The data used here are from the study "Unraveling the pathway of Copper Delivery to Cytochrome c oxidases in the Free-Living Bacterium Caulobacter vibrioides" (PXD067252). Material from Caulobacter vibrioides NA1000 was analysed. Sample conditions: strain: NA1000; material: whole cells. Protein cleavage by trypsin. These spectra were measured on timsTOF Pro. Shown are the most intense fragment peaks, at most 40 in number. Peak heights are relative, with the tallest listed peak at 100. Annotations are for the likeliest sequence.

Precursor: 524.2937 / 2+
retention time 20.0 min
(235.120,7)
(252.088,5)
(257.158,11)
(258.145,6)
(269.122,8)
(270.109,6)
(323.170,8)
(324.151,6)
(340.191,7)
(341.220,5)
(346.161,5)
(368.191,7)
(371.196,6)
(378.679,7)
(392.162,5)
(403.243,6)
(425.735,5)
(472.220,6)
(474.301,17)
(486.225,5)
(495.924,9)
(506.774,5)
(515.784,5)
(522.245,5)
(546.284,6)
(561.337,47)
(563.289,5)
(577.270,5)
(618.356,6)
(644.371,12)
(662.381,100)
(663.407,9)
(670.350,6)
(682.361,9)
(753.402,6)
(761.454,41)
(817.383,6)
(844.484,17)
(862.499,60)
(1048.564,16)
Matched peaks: 257.16 [y2-NH3], 269.12 [b3-H2O], 270.11 [b3-NH3], 368.19 [b4-H2O], 474.30 [y4], 515.78 [precursor-NH3++], 561.34 [y5], 644.37 [y6-H2O], 662.38 [y6], 761.45 [y7], 844.48 [y8-H2O], 862.50 [y8]
Shortlist:
#1 GQTVTSTVVR 0.99
PTMs: none
Elemental formula: C43H78N14O16
Mass error: +0.8 ppm
Bond coverage: 5 of 9
From protein: DNA polymerase III subunit gamma/tau (dnaX, A0A0H3C6E2)
Precursor neutral mass: 1046.573 Da